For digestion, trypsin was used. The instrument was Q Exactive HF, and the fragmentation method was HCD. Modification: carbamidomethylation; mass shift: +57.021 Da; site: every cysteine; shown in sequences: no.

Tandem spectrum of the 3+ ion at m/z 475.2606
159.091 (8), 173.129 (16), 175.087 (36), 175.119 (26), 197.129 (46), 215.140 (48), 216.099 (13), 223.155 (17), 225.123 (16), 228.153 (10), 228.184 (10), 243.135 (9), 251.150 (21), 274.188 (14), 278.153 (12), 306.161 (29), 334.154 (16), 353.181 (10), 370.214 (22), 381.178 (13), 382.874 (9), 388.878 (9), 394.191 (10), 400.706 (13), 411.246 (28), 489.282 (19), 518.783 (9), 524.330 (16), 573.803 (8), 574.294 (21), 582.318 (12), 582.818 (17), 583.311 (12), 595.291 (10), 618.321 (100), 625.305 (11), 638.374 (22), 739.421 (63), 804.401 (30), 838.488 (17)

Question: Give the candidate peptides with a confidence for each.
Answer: {"ELQNTVTNLHVR": 0.99}

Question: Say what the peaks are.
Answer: 175.119 y1, 215.140 a2, 225.123 b2-H2O, 243.135 b2, 274.188 y2, 353.181 b3-H2O, 370.214 y6^2, 411.246 y3, 518.783 y9-NH3^2, 524.330 y4, 582.318 y10-H2O^2, 582.818 y10-H2O^2 13C, 638.374 y5, 739.421 y6, 838.488 y7

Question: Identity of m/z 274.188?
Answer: Peak m/z 274.188 -> y2: the last 2 residues (VR), charge 1+.